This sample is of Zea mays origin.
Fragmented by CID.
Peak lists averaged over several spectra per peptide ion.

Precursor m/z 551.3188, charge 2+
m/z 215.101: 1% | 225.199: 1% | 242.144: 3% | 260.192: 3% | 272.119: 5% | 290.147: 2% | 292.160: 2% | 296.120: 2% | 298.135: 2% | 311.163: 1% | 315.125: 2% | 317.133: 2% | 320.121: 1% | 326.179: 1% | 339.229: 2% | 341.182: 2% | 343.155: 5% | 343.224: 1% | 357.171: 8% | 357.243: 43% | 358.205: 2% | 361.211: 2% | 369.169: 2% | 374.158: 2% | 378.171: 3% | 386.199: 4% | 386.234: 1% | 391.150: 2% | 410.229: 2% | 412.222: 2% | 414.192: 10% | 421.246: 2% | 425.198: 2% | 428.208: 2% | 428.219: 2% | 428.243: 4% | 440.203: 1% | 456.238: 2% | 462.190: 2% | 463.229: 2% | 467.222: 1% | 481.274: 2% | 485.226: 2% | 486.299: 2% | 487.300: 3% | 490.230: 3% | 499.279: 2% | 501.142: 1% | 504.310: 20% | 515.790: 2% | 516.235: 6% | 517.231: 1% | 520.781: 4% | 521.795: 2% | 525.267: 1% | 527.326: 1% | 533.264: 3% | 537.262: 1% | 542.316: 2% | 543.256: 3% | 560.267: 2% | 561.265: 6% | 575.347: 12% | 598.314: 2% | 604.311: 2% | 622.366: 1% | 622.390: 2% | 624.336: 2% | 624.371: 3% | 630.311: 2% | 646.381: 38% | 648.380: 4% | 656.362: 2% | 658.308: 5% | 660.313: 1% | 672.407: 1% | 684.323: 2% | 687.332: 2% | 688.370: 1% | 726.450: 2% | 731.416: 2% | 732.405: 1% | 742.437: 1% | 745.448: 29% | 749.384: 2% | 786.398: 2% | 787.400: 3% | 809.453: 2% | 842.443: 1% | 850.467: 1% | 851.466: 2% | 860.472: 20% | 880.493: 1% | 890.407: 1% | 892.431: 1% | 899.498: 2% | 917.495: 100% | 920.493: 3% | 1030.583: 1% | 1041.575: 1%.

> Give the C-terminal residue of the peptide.
K (lysine).

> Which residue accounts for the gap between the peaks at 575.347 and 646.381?
With a residue mass of 71.037, alanine (A) matches the gap of 71.034.

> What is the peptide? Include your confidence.
AIGDVAAFPLK [high, 99%]

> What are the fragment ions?
int. DV (215.10) | b3+ (242.14) | y2+ (260.19) | int. GDV (272.12) | int. AAF (290.15) | y3-H2O+ (339.23) | int. GDVA (343.16) | b4+ (357.17) | y3+ (357.24) | int. FPL (358.21) | a5+ (428.24) | b5+ (456.24) | y4-H2O+ (486.30) | y4+ (504.31) | y10++ (515.79) | y5+ (575.35) | b7+ (598.31) | y6+ (646.38) | y7+ (745.45) | y8+ (860.47) | y9+ (917.50) | y10+ (1030.58)

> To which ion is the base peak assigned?
Peak m/z 917.495 -> y9+: the last 9 residues (GDVAAFPLK), charge 1+.

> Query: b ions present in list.
b3, b4, b5 and b7.